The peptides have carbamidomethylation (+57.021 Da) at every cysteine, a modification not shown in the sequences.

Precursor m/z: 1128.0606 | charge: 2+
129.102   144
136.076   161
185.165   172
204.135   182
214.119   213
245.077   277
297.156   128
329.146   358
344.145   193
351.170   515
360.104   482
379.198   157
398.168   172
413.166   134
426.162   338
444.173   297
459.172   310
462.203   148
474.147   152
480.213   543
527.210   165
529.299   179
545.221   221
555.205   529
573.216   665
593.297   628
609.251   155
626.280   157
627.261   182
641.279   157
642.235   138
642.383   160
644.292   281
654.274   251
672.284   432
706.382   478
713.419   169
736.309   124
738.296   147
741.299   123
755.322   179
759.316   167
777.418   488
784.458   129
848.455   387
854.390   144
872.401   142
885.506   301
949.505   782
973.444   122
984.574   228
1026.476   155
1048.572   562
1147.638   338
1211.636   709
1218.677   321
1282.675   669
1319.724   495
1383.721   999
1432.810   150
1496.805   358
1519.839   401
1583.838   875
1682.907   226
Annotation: 204.135 y2, 351.170 y3, 480.213 y4, 593.297 y5, 706.382 y6, 777.418 y7, 848.455 y8, 949.505 y9, 1048.572 y10, 1211.636 y11, 1282.675 y12, 1383.721 y13, 1496.805 y14, 1583.838 y15, 1682.907 y16, 214.119 b3, 329.146 b4, 444.173 b5, 573.216 b6, 672.284 b7, 759.316 b8, 872.401 b9, 973.444 b10, 129.102 y1-H2O, 462.203 y4-H2O, 529.299 y5-CH4SO, 642.383 y6-CH4SO, 713.419 y7-CH4SO, 784.458 y8-CH4SO, 885.506 y9-CH4SO, 984.574 y10-CH4SO, 1147.638 y11-CH4SO, 1218.677 y12-CH4SO, 1319.724 y13-CH4SO, 1432.810 y14-CH4SO, 1519.839 y15-CH4SO, 426.162 b5-H2O, 555.205 b6-H2O, 654.274 b7-H2O, 741.299 b8-H2O, 854.390 b9-H2O, 1026.476 b11-H2O, 545.221 a6, 644.292 a7, 245.077 DE internal, 344.145 DEV internal, 360.104 DDE internal, 459.172 VDDE internal, 136.076 imm(Y)
Possible sequences:
1. GGVDDEVSLTAYVTAALLEM[Oxidation]GK	0.99
Mods: oxidation on M20; Formula: C97H159N23O36S; Explained intensity: 88%; Protein: Alpha-2-macroglobulin-like protein 1 (A2ML1, A8K2U0); Measured neutral mass: 2254.107 Da; Order taken from the database: G1-V3, G21-K22

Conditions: The sample analysed here came from Homo sapiens. Sample conditions: material: saliva; clinical group: healthy; fraction: 6. The peptides result from digestion with trypsin. Dissociation method: HCD.